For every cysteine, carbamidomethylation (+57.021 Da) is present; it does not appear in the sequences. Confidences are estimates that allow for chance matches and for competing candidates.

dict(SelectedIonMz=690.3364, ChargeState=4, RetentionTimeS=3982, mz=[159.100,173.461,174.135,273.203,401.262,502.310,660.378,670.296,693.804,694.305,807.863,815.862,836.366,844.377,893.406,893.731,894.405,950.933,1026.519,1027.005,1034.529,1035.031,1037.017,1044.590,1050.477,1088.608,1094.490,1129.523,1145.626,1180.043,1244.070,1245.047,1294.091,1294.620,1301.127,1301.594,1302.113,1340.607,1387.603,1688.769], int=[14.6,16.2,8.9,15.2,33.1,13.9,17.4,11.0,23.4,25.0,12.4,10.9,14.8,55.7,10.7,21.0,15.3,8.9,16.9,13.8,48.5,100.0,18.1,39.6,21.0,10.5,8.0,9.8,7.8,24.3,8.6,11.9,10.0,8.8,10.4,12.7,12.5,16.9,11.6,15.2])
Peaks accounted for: 159.100: z1; 174.135: c1; 273.203: c2; 401.262: c3; 502.310: c4; 660.378: c6; 693.804: z13²⁺; 694.305: z13²⁺ 13C; 807.863: z15²⁺; 836.366: z16²⁺; 1050.477: z20²⁺; 1088.608: c10; 1129.523: z22²⁺; 1145.626: c11; 1180.043: z23²⁺; 1244.070: z24²⁺; 1301.127: c25²⁺; 1387.603: z13+H
Proposed peptides:
* RVQTASSIEVGVEEPASSDSGDERPR, 90%
Molecular formula: C111H184N36O46 | Calculated monoisotopic mass: 2757.3165 Da | Error: -0.0 ppm | Share of listed intensity explained: 37% | Bond coverage: 9 of 25 | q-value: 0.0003 | Source protein: Serine/threonine-protein kinase WNK2 (Wnk2, Q3UH66) | Taxon: Mus musculus | Measured neutral mass: 2757.316 Da

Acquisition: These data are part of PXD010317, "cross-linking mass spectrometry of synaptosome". In terms of species, the sample is from Mus musculus. Conditions of this sample: run type: fraction series; strain: C57BL/6; material: hippocampus; extract: synaptosome fraction; treatment: DSSO cross-linking; fraction: SCX fraction 17. The peptides come from proteins digested with trypsin. Instrument = LTQ Orbitrap Elite; fragmentation = ETD.